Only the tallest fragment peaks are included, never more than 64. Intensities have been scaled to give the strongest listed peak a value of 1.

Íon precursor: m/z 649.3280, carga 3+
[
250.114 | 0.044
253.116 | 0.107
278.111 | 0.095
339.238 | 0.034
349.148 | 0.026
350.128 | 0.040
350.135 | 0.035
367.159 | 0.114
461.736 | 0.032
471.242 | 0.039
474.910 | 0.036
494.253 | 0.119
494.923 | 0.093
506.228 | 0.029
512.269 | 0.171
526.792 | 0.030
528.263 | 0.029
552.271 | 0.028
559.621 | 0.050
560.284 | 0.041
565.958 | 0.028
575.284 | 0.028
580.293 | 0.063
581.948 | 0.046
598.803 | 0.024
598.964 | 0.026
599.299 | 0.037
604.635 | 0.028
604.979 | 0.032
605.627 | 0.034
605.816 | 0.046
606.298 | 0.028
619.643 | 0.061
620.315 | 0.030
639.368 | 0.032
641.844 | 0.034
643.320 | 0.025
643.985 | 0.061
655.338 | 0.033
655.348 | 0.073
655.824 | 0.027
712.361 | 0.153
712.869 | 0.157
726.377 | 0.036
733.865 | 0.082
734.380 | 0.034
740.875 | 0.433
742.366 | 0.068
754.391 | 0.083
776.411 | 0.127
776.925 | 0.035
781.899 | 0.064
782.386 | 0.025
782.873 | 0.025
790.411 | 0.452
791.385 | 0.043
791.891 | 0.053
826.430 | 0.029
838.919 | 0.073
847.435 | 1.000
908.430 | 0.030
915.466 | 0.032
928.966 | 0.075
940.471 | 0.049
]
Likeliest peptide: LPKNWDWRNVNGVNYA
Est. probability: 0.99
Chemical formula: C89H128N26O24; Calculated mass: 1944.9595 Da; Backbone bonds with an ion: 11 of 15; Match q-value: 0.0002; Protein: Cathepsin Z (Ctsz, Q9WUU7); Location: 64-79; Order not fixed by the main ion series: L1-K3, N4-W5, R8-N9
Annotation: y2 +YA (253.116), y3 +N (367.159), b3 +LPK (339.238), b5 +NW (639.368), b6 +D (754.391), b7 +W (940.471), b9^2+ +RN (605.816), b10^2+ +V (655.348), b11^2+ +N (712.361), b12^2+ +G (740.875), b13^2+ +V (790.411), b14^2+ +N (847.435), b15^2+ +Y (928.966), y3-NH3 (350.135), y5-NH3 (506.228), y15-NH3^2+ (908.430), b7-H2O^2+ (461.736), b13-NH3^2+ (781.899), b14-NH3^2+ (838.919), precursor-H2O^3+ (643.320), b11^2+ 13C (712.869)

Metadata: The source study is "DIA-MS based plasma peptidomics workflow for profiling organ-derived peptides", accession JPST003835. The sample analysed here came from Mus musculus. Conditions of this sample: material: kidney; extract: endogenous peptide extract. Note that the peptides were measured with no protease digestion. Spectra from timsTOF HT.